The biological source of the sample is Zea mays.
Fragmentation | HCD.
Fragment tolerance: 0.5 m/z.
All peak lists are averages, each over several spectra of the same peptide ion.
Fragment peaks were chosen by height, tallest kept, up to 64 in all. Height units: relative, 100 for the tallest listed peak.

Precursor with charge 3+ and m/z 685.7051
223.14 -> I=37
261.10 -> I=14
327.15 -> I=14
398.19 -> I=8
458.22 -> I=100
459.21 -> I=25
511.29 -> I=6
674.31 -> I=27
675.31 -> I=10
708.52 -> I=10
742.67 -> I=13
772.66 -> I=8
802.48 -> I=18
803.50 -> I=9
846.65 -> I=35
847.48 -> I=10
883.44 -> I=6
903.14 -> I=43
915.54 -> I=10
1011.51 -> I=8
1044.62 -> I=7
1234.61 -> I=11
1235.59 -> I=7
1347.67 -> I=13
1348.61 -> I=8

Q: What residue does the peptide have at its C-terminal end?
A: The residue is lysine (K).

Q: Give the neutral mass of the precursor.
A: Evaluating 3 × (m/z − 1.00728) gives 2054.093 Da.

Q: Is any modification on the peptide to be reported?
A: No.

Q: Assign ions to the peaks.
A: 223.14 a2, 458.22 y4 or y8^2, 511.29 b4, 674.31 y6, 675.31 y6 iso1, 708.52 y12^2, 772.66 y13^2, 802.48 y7, 803.50 y7 iso1, 846.65 y14^2, 903.14 y15^2, 915.54 y8, 1011.51 b8, 1044.62 y9

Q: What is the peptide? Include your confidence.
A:
- LHLFELEEELKTDPLTK | firm, 99%

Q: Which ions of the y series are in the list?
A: y6, y7, y8, y9, y12, y13, y14 and y15.

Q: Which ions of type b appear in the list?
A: b4 and b8.